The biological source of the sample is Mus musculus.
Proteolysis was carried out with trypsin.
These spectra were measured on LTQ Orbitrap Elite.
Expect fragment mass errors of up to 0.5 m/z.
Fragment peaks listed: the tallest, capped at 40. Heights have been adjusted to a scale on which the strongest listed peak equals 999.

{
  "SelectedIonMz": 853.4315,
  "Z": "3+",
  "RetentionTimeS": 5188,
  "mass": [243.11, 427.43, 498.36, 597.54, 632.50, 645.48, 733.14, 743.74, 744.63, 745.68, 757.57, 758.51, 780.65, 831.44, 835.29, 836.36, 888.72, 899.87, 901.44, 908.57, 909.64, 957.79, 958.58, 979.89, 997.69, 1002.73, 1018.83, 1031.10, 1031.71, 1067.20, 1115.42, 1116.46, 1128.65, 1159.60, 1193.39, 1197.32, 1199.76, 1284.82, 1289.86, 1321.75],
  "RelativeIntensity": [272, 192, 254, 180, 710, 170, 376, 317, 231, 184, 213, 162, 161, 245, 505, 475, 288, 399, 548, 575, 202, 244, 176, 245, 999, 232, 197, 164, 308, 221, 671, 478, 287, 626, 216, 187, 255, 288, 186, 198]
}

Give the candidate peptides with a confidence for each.
1. (ac)-AESPAFLSAKDEGSFAYLTIKDR | almost certain, 99%

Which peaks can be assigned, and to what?
b2 243.11; b4 427.43; b5 498.36; y5 632.50; y16^2 901.44; y7 908.57; y7 iso1 909.64; y17^2 957.79; y18^2 1031.10; y20^2 1115.42; b11 1159.60